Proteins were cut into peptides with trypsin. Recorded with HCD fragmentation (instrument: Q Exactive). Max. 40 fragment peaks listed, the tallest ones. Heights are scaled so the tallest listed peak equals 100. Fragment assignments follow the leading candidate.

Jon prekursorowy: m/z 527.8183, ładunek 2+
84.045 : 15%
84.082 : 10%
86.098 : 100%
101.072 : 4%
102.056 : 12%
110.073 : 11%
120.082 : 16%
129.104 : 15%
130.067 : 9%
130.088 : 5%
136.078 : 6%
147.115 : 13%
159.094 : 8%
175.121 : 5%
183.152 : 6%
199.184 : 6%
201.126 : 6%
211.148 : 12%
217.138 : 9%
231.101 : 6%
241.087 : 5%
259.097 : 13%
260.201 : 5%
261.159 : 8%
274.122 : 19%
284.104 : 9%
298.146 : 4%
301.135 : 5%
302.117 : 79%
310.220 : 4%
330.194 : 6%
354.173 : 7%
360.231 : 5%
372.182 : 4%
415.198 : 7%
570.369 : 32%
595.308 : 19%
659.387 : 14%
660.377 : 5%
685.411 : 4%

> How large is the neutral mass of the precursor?
From (m/z − 1.00728) × 2 we get 1053.622 Da.

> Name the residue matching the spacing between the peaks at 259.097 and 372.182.
gap=113.085; residue=leucine or isoleucine (L/I); residue mass=113.084

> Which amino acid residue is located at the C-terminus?
Lysine, symbol K.

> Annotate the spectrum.
147.12: y1
261.16: y2
360.23: y3
570.37: y5
259.10: b2
372.18: b3
129.10: y1-H2O
130.09: y1-NH3
241.09: b2-H2O
354.17: b3-H2O
102.06: a1
231.10: a2
310.22: internal PLV
84.05: imm. E-H2O
84.08: imm. K-NH3
86.10: imm. L/I

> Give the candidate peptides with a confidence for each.
EELIPLVNK, almost certain, 99%

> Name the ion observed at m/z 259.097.
m/z 259.097 is due to b2, that is, the first 2 residues (EE), charge 1+.

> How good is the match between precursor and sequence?
theoretical_mz=527.8108; error=+14.2 ppm.

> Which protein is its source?
Dynamin-2 (DNM2, P50570), residues 7 to 15.

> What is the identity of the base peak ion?
m/z 86.098 is identified as imm. L/I, representing the immonium ion of leucine or isoleucine.